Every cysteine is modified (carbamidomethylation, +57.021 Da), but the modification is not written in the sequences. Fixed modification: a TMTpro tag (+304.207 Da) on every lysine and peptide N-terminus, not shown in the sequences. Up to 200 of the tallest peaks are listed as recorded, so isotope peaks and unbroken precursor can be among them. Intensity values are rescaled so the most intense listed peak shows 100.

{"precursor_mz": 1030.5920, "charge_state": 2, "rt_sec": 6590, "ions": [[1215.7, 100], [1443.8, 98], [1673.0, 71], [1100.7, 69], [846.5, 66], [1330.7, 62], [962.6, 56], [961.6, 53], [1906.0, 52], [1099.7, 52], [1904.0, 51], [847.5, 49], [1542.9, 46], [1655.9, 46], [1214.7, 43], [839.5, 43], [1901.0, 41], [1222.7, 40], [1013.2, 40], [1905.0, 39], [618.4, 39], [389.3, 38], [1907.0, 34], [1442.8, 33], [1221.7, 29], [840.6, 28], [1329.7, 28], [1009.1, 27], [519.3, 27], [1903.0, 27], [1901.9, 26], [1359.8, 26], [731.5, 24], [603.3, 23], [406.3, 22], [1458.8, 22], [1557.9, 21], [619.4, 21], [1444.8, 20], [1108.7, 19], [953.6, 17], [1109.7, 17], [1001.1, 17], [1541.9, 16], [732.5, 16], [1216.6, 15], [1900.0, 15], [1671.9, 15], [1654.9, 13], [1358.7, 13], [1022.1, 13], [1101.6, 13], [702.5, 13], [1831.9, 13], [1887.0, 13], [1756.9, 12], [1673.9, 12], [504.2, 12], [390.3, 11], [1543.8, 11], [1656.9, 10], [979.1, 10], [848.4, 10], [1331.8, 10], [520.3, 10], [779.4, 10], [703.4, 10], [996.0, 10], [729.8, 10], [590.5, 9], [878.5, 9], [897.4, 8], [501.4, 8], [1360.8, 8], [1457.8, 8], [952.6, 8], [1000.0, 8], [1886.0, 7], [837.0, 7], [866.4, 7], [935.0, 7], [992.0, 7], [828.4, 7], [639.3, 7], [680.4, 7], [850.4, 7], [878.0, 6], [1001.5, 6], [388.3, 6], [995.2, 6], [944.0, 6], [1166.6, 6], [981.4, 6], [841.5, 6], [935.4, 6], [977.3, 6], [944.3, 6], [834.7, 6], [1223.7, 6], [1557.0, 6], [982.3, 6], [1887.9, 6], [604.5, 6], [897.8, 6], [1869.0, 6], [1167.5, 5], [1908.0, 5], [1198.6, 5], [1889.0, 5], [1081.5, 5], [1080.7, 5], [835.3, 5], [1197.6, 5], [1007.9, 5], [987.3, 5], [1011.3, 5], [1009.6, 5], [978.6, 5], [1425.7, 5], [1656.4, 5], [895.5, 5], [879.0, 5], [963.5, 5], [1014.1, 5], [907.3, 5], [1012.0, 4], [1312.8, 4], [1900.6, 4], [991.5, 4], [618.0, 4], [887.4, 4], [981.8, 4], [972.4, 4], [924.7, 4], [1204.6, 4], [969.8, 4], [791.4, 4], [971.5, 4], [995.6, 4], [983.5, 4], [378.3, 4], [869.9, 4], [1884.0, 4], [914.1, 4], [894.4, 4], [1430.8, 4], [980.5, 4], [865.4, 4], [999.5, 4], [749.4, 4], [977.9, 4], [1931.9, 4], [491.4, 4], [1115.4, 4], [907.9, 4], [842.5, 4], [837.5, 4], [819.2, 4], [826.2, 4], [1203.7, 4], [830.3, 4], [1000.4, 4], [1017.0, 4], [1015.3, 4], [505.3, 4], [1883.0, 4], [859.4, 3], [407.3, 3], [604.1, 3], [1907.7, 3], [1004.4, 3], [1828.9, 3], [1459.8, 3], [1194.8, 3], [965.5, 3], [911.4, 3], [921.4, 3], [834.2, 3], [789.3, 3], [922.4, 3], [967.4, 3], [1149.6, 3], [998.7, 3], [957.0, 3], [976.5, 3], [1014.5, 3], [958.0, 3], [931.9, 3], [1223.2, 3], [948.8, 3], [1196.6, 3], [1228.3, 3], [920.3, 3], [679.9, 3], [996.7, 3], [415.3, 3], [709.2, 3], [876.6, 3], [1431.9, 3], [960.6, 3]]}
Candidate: TLVLDDFIHVVDTLR [near certain, 99%]
PTMs: only the fixed ones | Chemical formula: C88[13C]7H155N21[15N]2O27 | Precursor error: +2.7 ppm | Explained intensity: 30% | Bond coverage: 13 of 14 | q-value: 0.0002 | Precursor neutral mass: 2059.169 Da
Ions assigned:
a1: 378.3
y3: 389.3
y3 iso1: 390.3
b1: 406.3
b1 iso1: 407.3
a2: 491.4
b2-H2O: 501.4
y4: 504.2
y4 iso1: 505.3
b2: 519.3
b2 iso1: 520.3
a3: 590.5
y5: 603.3
y5 iso1: 604.1
b3: 618.4
b3 iso1: 619.4
y6: 702.5
b4: 731.5
y7: 839.5
y7 iso1: 840.6
b5: 846.5
y8: 952.6
b6: 961.6
y9: 1099.7
b7: 1108.7
b7 iso1: 1109.7
y10-NH3: 1197.6
b8-H2O: 1203.7
y10: 1214.7
b8: 1221.7
y11: 1329.7
b9: 1358.7
y12: 1442.8
b10: 1457.8
y13: 1541.9
b11: 1557.0
y14: 1654.9
b12: 1671.9
b14: 1886.0

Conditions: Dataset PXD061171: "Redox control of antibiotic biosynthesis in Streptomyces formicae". Sample species: Streptomyces formicae. Sample conditions: material: whole-cell biomass; medium: SFM agar; time: 5 days growth. Digestion of the proteins employed trypsin. MS2 spectra: CID, acquired on Orbitrap Eclipse. Fragment masses are of low resolution, good to about 0.5 m/z.